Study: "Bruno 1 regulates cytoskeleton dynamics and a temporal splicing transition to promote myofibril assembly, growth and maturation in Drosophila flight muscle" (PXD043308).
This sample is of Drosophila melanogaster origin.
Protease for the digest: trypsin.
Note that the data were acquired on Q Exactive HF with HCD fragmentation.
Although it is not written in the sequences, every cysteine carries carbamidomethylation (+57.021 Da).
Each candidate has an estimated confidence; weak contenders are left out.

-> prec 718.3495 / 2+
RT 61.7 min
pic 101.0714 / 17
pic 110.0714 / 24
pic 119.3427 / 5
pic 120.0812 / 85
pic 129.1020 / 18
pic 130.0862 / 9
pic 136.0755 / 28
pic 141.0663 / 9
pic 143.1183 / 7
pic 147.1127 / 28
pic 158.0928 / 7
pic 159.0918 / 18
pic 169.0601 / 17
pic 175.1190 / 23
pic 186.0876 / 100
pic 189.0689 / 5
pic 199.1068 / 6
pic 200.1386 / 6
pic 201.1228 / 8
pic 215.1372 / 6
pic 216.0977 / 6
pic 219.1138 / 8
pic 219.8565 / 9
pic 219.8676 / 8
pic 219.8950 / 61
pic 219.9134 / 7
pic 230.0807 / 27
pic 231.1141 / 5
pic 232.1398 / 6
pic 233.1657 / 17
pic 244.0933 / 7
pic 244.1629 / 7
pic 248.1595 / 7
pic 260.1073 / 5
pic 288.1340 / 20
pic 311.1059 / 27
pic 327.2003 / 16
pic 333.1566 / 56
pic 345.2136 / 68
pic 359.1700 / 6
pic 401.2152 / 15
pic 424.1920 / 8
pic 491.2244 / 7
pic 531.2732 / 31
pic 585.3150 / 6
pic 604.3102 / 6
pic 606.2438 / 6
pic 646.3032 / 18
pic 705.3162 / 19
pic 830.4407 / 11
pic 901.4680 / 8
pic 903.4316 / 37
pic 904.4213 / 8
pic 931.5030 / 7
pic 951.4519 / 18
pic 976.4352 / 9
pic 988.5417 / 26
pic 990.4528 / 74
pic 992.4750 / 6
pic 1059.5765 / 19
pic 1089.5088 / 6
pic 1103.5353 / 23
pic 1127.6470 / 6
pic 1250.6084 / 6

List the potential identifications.
ANFLSWADGEPTK
Confidence: near certain

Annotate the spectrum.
[(147.1127, "y1"), (248.1595, "y2"), (345.2136, "y3"), (531.2732, "y5"), (646.3032, "y6"), (359.1700, "y7 2+"), (903.4316, "y8"), (990.4528, "y9"), (1103.5353, "y10"), (1250.6084, "y11"), (186.0876, "b2"), (333.1566, "b3"), (129.1020, "y1-H2O"), (130.0862, "y1-NH3"), (327.2003, "y3-H2O"), (169.0601, "b2-NH3"), (158.0928, "a2"), (199.1068, "int(PT)"), (201.1228, "int(LS)"), (244.0933, "int(ADG)"), (120.0812, "imm. F"), (159.0918, "imm. W")]

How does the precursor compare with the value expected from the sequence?
The calculated value is m/z 718.3462, and the resulting error is +4.5 ppm.